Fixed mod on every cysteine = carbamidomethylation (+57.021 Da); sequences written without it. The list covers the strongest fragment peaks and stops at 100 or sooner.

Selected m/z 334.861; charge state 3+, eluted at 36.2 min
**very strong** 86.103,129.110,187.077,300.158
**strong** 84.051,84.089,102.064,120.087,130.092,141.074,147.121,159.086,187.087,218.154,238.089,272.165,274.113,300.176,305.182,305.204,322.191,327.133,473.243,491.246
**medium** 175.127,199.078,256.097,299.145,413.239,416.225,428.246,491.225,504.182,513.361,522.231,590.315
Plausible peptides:
1. GEILVGESAK	very likely
Mods: none | Molecular formula: C43H75N11O16 | Theoretical neutral mass: 1001.5393 Da | Intensity explained: 18% | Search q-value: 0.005 | From protein: Chaperone protein DnaK (dnaK, P55994) | Location: 46-55 | Order taken from the database: G1-I3, G6-E7, S8-K10
Fragment annotation: 300.158 -> b3; 305.182 -> y3; 413.239 -> b4; 491.246 -> y5; 590.315 -> y6

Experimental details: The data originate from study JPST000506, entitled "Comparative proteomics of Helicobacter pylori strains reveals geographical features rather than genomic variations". Sample conditions: organism: Helicobacter pylori. Proteins were subjected to digestion with trypsin.